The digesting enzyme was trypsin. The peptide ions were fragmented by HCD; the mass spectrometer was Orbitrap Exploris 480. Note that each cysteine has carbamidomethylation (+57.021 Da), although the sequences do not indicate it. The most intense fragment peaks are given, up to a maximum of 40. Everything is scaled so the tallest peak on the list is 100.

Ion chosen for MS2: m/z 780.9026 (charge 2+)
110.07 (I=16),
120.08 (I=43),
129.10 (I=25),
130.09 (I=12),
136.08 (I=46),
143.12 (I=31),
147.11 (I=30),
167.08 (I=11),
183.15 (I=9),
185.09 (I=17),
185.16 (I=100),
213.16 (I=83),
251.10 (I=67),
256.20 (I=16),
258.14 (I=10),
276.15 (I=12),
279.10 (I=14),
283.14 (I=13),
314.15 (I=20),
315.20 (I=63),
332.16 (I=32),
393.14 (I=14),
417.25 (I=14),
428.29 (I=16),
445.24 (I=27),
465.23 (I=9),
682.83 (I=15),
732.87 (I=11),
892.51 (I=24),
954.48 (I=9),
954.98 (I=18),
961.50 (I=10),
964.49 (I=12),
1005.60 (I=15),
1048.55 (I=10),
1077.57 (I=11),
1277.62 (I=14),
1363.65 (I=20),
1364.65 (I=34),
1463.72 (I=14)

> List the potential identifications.
DYGGYLSTYLLPAK [0.99]

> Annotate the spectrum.
y1 (147.11); y3 (315.20); y4 (428.29); y8 (892.51); y9 (1005.60); b2 (279.10); b4 (393.14); y1-H2O (129.10); y1-NH3 (130.09); a2 (251.10); internal-YLST (465.23); Imm-Y (136.08)

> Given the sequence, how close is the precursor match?
Compared with the calculated m/z (780.9009), the error amounts to +2.2 ppm.

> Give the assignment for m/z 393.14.
For m/z 393.14, the assignment is b4: the first 4 residues (DYGG), charge 1+.

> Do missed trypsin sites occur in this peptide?
Missed cleavages: none.